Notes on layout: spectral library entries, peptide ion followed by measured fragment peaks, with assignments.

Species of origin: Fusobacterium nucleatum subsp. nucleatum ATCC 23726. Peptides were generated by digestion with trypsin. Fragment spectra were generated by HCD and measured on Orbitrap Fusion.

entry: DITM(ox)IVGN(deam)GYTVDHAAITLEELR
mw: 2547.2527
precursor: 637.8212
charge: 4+
mz: [173.422, 173.459, 175.119, 185.092, 187.144, 199.181, 201.124, 214.052, 215.141, 229.120, 231.080, 233.134, 249.091, 253.095, 261.133, 271.184, 281.648, 288.204, 294.183, 312.160, 330.173, 362.176, 372.159, 395.177, 417.248, 433.254, 459.194, 477.206, 528.283, 544.301, 546.290, 562.288, 576.829, 590.291, 595.284, 634.336, 659.374, 661.369, 683.866, 690.343, 734.395, 760.419, 781.377, 816.428, 844.444, 845.411, 873.511, 901.943, 916.399, 921.454, 921.971, 930.460, 944.538, 980.014, 980.485, 987.438, 1015.565, 1086.494, 1100.493, 1152.662, 1153.641, 1200.568, 1267.674, 1268.642]
ab: [36, 64, 24, 8, 14, 7, 82, 13, 14, 18, 15, 10, 36, 9, 7, 7, 9, 46, 8, 16, 11, 31, 10, 8, 32, 8, 47, 41, 14, 8, 100, 12, 15, 21, 8, 11, 52, 10, 13, 8, 28, 58, 9, 10, 20, 11, 27, 13, 12, 13, 9, 35, 50, 12, 8, 21, 38, 9, 10, 13, 12, 11, 18, 17]
annotation: [null, null, "y1", null, "int. IT-CO", null, "a2", null, "int. IT", "b2", "int. TM(ox)-H2O", null, "int. TM(ox)", "int. DH", null, null, null, "y2", null, "b3-H2O", null, "int. ITM(ox)", null, null, "y3", null, "b4-H2O", "b4", "y4-H2O", null, "y4", "a5", "y10++", "b5", null, "y11++", "y5", null, "y12++", null, "y13++", "y6", null, null, "y15++", null, "y7", "y16++", null, "y17-H2O++", null, "y17++", "y8", "y18++", null, null, "y9", null, null, null, null, null, "y11", null]
Probability correct: 98%